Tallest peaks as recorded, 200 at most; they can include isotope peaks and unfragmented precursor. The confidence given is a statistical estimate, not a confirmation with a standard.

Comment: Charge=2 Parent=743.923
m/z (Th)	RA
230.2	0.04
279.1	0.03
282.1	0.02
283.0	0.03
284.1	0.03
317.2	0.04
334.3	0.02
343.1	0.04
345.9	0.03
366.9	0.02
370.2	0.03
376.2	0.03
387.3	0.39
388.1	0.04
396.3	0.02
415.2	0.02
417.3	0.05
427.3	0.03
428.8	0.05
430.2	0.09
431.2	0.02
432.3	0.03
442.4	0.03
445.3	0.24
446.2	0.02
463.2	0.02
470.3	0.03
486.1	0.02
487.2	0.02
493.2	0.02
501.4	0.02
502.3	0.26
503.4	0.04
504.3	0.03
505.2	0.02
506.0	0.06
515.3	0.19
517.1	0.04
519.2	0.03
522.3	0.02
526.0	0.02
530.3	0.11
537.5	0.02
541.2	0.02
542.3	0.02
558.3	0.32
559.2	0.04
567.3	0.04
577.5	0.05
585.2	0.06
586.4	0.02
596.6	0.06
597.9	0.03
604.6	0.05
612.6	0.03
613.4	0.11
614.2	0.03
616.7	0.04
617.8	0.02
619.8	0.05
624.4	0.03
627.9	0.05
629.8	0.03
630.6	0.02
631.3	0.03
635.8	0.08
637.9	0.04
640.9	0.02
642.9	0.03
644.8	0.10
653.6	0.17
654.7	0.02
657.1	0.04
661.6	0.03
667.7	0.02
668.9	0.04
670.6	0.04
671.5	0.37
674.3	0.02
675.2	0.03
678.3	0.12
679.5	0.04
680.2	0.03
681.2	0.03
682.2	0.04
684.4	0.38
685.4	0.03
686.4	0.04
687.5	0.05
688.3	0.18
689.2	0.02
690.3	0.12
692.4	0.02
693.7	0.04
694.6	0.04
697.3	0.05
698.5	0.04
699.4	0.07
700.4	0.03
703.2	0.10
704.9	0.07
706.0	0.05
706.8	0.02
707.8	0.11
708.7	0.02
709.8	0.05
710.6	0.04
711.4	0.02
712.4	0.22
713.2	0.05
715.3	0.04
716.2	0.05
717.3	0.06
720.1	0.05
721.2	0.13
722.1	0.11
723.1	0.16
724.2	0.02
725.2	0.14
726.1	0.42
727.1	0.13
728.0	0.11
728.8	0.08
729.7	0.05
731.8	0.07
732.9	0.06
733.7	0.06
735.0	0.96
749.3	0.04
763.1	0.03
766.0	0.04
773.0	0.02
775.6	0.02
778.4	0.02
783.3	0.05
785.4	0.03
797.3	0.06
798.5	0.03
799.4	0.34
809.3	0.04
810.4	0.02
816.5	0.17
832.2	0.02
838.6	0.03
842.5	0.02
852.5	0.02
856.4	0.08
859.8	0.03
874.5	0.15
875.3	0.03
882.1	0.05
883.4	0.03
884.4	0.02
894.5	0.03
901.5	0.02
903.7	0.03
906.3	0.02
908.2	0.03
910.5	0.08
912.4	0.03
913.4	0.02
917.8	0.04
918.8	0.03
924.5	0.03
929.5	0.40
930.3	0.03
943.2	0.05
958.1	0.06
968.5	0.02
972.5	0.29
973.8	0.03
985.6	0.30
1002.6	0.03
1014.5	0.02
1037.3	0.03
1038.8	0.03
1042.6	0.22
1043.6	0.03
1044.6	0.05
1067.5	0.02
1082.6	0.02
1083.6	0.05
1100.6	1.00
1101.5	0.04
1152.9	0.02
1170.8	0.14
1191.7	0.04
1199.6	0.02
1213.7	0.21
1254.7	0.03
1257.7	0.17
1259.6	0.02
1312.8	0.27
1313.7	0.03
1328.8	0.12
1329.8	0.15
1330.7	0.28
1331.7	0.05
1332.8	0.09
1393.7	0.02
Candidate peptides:
1) (+229.16)-SQILQGEDIVR, 0.99
Mods: a TMT 6/10/11-plex tag on the N-terminus; Chemical formula: C61[13C]4H112N17[15N]O21; Share of listed intensity explained: 42%; Protein match: Apoptosis inhibitor 5 (Api5, B1WC49); Protein's organism: Rattus norvegicus; Neutral mass: 1485.831 Da; Specificity: one end was not made by the enzyme
Fragment matches: {"387.3": "y3", "502.3": "y4", "688.3": "y6", "816.5": "y7", "929.5": "y8", "1042.6": "y9", "1170.8": "y10", "317.2": "b1", "445.3": "b2", "558.3": "b3", "671.5": "b4", "799.4": "b5", "856.4": "b6", "985.6": "b7", "1100.6": "b8", "1213.7": "b9", "1312.8": "b10", "613.4": "y5-H2O", "427.3": "b2-H2O", "1082.6": "b8-H2O", "1083.6": "b8-NH3", "417.3": "a2", "530.3": "a3", "735.0": "prec-H2O++", "388.1": "y3 isotope", "446.2": "b2 isotope", "503.4": "y4 isotope", "559.2": "b3 isotope", "614.2": "y5-H2O isotope", "689.2": "y6 isotope", "1043.6": "y9 isotope", "1101.5": "b8 isotope", "1313.7": "b10 isotope"}

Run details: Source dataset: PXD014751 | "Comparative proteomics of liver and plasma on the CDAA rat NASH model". Organism of origin: Rattus norvegicus. Recorded for this sample: strain: Han Wistar (RjHan:WI); time: 12 weeks on diet; diet: CDAA and CSAA animals mixed in one TMT plex. Digest: trypsin. Instrument: Orbitrap Fusion Lumos (fragmentation by CID). Fragments were measured at unit resolution, so match them within 0.5 m/z.